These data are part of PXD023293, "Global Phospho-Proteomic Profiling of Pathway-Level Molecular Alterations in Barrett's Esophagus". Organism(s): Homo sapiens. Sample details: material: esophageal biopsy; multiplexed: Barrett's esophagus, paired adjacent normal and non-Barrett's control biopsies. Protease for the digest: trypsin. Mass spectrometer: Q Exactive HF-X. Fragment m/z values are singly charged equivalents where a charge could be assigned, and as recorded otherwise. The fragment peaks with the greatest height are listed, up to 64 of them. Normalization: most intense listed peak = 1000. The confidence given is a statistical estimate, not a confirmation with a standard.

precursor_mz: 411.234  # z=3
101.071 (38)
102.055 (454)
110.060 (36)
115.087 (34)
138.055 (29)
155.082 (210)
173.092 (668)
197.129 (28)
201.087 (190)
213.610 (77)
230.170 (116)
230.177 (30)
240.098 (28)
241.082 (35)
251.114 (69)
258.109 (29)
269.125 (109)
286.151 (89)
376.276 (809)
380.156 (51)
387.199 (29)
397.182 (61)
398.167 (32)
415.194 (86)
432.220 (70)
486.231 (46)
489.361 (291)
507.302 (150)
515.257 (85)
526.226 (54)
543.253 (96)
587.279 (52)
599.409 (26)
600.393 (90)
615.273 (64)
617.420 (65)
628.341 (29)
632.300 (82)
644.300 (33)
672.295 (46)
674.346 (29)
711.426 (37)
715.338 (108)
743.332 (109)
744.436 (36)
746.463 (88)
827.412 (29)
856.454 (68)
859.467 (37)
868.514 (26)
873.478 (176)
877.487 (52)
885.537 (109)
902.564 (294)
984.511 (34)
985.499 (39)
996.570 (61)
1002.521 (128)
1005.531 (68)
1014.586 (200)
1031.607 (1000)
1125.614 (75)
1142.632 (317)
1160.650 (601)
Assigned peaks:
| m/z | ion |
|---|---|
| 376.276 | y1 |
| 489.361 | y2 |
| 617.420 | y3 |
| 746.463 | y4 |
| 902.564 | y5 |
| 1031.607 | y6 |
| 1160.650 | y7 |
| 201.087 | b2 |
| 486.231 | b4 |
| 615.273 | b5 |
| 743.332 | b6 |
| 599.409 | y3-H2O |
| 600.393 | y3-NH3 |
| 885.537 | y5-NH3 |
| 1014.586 | y6-NH3 |
| 507.302 | y6-H2O 2+ |
| 1142.632 | y7-H2O |
| 173.092 | a2 |
| 587.279 | a5 |
| 715.338 | a6 |
| 240.098 | internal-EQ-H2O |
| 258.109 | internal-EQ |
| 286.151 | internal-ER |
| 397.182 | internal-EER-H2O |
| 415.194 | internal-EER |
| 543.253 | internal-EREQ |
| 101.071 | imm Q |
| 102.055 | imm E |
| 230.170 | whole tag |
Rank 1: AEEREQIK[+229.1629] (99%)
Formula: C49[13C]4H91N14[15N]O18 | Calculated mass: 1230.6771 Da | Explained intensity: 75% | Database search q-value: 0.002 | Stretches of unproven order: none